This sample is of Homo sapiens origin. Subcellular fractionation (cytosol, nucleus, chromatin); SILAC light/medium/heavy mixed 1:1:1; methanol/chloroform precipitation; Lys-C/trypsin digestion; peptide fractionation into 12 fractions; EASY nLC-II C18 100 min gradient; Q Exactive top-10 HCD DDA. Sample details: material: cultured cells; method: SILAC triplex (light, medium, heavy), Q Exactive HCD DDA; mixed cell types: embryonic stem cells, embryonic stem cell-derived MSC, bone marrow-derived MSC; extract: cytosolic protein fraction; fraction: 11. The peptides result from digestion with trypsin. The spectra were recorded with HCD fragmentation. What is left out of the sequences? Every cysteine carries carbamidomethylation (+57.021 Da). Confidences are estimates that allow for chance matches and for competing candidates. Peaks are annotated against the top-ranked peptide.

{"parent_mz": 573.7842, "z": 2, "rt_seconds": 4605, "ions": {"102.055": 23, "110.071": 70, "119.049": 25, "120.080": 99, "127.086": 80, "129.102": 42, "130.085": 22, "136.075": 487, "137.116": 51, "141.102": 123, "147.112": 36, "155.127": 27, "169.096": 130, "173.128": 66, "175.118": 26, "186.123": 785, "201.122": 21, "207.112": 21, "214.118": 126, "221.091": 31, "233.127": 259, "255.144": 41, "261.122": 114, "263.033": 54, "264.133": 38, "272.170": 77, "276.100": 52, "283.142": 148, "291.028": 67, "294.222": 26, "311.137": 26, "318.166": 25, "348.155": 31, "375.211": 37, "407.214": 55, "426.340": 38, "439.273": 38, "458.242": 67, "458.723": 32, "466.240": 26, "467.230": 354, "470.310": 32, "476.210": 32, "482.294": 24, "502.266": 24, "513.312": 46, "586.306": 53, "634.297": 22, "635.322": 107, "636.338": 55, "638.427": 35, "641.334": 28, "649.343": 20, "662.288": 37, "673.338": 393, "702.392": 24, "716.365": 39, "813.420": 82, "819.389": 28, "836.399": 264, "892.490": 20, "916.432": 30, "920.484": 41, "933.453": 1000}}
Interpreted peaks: {"Y immonium": 136.075, "y1": 175.118, "a2": 186.123, "b2": 214.118, "int(PY-CO)": 233.127, "y2-NH3": 255.144, "int(PY)": 261.122, "y2": 272.170, "int(PYS)": 348.155, "y7^2": 467.230, "int(PYSQ)": 476.210, "y4": 586.306, "int(PYSQW)": 662.288, "y5": 673.338, "y6": 836.399, "y7-NH3": 916.432, "y7": 933.453}
Top hit: NVPYSQWPR (99%)
Calculated monoisotopic mass: 1145.5618 Da
Precursor mass error: -6.9 ppm
Explained intensity: 65%
Backbone bonds with an ion: 6 of 8
Taxon: Homo sapiens